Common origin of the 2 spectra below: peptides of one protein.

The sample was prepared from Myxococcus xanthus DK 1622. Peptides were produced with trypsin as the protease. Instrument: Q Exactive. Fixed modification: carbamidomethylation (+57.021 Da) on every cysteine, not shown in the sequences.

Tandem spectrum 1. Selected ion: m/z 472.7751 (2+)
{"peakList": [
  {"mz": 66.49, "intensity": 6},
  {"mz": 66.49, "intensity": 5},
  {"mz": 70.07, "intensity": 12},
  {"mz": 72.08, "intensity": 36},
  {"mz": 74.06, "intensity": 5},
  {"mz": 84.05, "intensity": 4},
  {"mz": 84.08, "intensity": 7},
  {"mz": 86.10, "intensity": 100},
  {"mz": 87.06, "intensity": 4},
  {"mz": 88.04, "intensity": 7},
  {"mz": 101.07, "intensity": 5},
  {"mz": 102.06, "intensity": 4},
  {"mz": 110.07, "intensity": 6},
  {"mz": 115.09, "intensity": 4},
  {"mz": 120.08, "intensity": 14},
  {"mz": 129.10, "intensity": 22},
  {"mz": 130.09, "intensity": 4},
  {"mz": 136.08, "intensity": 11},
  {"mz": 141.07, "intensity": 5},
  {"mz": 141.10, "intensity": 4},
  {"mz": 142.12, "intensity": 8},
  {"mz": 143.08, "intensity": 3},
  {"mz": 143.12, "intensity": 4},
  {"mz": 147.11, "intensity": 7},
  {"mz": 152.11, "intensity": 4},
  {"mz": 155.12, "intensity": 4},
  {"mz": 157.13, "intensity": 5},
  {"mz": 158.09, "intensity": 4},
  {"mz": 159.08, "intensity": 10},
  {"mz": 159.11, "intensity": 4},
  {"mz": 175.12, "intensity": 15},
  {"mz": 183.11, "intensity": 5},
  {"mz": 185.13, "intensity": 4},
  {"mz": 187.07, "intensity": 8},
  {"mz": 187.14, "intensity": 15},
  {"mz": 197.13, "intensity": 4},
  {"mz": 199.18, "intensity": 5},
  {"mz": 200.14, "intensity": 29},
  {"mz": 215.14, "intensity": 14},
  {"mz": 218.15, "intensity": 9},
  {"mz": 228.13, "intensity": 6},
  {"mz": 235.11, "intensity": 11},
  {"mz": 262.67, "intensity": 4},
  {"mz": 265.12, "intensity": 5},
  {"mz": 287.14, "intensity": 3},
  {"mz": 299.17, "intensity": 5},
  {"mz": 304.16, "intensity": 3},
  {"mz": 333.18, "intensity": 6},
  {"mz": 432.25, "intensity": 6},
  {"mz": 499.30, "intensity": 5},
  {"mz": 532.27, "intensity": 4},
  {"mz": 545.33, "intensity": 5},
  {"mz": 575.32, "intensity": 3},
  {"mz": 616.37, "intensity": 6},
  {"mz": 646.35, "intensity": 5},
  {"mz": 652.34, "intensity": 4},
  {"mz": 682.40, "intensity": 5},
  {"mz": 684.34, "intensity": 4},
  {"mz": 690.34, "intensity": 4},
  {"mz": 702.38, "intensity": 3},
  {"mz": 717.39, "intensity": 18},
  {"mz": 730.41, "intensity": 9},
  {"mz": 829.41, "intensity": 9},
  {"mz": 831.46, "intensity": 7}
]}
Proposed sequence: LTNALVDAK, probability 99%
Fragment ions: 147.11 y1; 218.15 y2; 333.18 y3; 432.25 y4; 545.33 y5; 616.37 y6; 730.41 y7; 831.46 y8; 215.14 b2; 129.10 y1-H2O; 130.09 y1-NH3; 200.14 y2-H2O; 197.13 b2-H2O; 187.14 a2; 157.13 internal AL-CO; 159.08 internal DA-CO; 185.13 internal AL; 187.07 internal DA; 287.14 internal TNA; 299.17 internal NAL; 72.08 V immonium; 74.06 T immonium; 84.08 K-NH3 immonium; 86.10 L/I immonium; 87.06 N immonium; 88.04 D immonium

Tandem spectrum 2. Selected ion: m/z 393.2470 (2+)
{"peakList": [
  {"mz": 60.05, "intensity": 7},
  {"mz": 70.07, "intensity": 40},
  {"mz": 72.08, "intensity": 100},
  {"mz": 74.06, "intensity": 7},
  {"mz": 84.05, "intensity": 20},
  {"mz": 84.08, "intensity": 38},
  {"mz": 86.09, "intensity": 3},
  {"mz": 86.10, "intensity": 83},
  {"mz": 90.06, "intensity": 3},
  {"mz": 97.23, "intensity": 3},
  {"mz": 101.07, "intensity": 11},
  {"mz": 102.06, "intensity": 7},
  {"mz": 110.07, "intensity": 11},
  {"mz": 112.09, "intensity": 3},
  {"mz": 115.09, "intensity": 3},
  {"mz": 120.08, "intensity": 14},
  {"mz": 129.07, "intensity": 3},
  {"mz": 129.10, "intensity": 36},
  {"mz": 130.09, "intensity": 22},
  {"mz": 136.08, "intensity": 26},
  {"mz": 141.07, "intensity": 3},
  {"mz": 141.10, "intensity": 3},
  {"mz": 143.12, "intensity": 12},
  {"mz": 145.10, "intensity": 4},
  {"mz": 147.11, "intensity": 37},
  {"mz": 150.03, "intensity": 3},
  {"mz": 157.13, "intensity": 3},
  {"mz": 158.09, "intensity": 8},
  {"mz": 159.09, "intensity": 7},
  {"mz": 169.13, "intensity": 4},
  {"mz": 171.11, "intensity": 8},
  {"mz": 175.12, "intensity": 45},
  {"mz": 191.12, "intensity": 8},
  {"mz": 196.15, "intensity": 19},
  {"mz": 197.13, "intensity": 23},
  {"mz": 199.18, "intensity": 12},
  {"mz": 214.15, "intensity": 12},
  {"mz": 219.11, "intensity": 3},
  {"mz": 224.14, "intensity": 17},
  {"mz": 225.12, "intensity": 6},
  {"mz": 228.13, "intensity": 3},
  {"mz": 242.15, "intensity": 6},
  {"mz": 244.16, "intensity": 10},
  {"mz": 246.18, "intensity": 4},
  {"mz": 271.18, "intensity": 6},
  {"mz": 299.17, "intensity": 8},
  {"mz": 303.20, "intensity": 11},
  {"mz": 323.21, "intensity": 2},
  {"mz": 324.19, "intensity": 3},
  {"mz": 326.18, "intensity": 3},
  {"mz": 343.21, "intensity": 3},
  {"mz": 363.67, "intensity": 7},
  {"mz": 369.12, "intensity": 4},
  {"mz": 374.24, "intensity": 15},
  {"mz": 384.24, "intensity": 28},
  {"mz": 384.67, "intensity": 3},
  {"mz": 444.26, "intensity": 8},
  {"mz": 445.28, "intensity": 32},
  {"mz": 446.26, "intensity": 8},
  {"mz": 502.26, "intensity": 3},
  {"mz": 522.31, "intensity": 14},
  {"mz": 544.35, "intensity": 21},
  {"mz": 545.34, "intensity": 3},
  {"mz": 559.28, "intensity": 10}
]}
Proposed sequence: QLVAAGVK, probability 99%
Fragment ions: 147.11 y1; 246.18 y2; 303.20 y3; 374.24 y4; 445.28 y5; 544.35 y6; 242.15 b2; 129.10 y1-H2O; 130.09 y1-NH3; 224.14 b2-H2O; 225.12 b2-NH3; 323.21 b3-H2O; 324.19 b3-NH3; 522.31 b6-H2O; 101.07 a1; 214.15 a2; 384.24 parent-H2O^2+; 129.07 internal AG; 143.12 internal VA-CO; 171.11 internal VA; 228.13 internal AGV; 299.17 internal VAAG; 72.08 V immonium; 84.05 Q-NH3 immonium; 84.08 K-NH3 immonium; 86.10 L/I immonium

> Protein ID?
OmpA family protein (MXAN_5164, Q1D206).

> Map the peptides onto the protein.
LTNALVDAK (77-85), QLVAAGVK (87-94).

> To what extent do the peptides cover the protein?
A total of 17 of 171 residues (10%).